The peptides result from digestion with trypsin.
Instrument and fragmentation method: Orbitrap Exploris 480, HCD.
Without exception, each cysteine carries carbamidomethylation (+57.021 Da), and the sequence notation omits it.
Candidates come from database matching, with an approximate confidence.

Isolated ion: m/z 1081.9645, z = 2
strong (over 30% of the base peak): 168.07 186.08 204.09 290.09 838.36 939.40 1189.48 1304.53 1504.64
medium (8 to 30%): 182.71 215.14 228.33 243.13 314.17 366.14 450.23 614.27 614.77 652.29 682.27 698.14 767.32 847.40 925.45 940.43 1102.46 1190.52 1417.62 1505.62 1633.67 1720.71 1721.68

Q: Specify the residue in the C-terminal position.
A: R, arginine.

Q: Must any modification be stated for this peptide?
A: Nope.

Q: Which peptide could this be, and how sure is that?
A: LEAESESLDSYTADSDSTSR
Conf.: 99%

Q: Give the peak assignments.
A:
a2	215.14
b2	243.13
b3	314.17
y4	450.23
y6	652.29
y7	767.32
y8	838.36
y9	939.40
y10	1102.46
y11	1189.48
y12	1304.53
y13	1417.62
y14	1504.64
y15	1633.67
y16	1720.71

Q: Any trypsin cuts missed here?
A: No site was missed.

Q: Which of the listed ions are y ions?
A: y4, y6, y7, y8, y9, y10, y11, y12, y13, y14, y15 and y16.